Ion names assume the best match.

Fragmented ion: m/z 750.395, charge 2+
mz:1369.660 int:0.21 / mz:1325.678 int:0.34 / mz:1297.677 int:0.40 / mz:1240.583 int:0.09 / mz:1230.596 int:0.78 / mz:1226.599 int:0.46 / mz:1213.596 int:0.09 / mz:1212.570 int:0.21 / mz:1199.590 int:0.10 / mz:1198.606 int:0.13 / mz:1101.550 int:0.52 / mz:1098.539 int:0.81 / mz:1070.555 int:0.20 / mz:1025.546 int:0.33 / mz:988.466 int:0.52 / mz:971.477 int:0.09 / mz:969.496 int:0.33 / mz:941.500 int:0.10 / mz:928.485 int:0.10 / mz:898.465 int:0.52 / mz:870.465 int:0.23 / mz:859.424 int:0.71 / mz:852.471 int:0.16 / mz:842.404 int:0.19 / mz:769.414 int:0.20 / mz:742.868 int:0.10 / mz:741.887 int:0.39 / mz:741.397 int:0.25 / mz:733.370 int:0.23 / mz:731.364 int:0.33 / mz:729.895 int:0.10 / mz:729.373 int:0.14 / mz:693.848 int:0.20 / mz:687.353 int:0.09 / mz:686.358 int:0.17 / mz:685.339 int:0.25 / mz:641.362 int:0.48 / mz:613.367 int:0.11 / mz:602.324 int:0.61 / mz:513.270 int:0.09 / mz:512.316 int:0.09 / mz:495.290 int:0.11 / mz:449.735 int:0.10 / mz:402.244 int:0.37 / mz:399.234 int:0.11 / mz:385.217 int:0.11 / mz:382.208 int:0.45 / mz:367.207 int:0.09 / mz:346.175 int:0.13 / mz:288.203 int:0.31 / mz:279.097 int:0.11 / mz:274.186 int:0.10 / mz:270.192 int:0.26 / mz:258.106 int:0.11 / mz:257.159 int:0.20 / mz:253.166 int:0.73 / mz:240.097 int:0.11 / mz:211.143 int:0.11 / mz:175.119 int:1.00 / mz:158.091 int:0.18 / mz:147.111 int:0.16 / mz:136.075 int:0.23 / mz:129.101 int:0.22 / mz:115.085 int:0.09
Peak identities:
175.119	y1
274.186	y2
402.244	y3
602.324	y5
731.364	y6
859.424	y7
988.466	y8
1101.550	y9
1230.596	y10
693.848	y11^2
270.192	b2
399.234	b3
512.316	b4
641.362	b5
769.414	b6
385.217	b6^2
898.465	b7
449.735	b7^2
969.496	b8
1098.539	b9
1226.599	b10
1325.678	b11
158.091	y1-NH3
257.159	y2-NH3
513.270	y4-H2O
842.404	y7-NH3
1212.570	y10-H2O
1369.660	y11-NH3
685.339	y11-NH3^2
253.166	b2-NH3
382.208	b3-NH3
495.290	b4-NH3
613.367	a5
870.465	a7
941.500	a8
1198.606	a10
1297.677	a11
741.397	parent-H2O^2
741.887	parent-NH3^2
240.097	int EQ-H2O
258.106	int EQ
Best hit: IRELEQEAEQVR (99%)
Modifications: none
Molecular formula: C62H106N20O23
Intensity explained: 79%
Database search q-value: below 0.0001

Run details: The protease used was trypsin. Measured on Orbitrap Fusion Lumos (HCD).